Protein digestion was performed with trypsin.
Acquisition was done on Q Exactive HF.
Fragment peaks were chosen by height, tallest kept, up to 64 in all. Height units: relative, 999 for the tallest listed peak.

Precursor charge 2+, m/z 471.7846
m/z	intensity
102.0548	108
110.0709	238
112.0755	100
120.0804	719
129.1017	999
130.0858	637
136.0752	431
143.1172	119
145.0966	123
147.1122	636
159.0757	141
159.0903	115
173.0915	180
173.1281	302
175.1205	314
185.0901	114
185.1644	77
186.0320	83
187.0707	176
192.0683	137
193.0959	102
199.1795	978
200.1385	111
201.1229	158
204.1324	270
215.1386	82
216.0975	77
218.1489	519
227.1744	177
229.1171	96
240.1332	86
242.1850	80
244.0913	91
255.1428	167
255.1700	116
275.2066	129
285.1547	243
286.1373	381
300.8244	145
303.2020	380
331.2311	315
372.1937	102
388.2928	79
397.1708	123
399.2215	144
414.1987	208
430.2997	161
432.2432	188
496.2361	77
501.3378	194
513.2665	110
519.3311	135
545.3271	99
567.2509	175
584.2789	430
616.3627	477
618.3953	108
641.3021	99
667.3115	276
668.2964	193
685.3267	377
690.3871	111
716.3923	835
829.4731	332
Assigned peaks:
| m/z | ion |
|---|---|
| 102.0548 | imm. E |
| 129.1017 | y1-H2O |
| 130.0858 | y1-NH3 |
| 147.1122 | y1 |
| 199.1795 | a2 |
| 204.1324 | y2 |
| 227.1744 | b2 |
| 285.1547 | LGN internal |
| 286.1373 | EVG internal |
| 303.2020 | y3 |
| 399.2215 | IEVG internal |
| 414.1987 | GNIE internal |
| 432.2432 | y4 |
| 545.3271 | y5 |
| 716.3923 | y7 |
| 829.4731 | y8 |
Proposed sequence: ILGNIEVGK (prob. 99%)
Monoisotopic mass: 941.5546 Da
Precursor error: +0.1 ppm
Intensity explained: 43%
Bonds covered: 7 of 8
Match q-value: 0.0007
Measured neutral mass: 941.555 Da
Order not shown by the fragments: G3-N4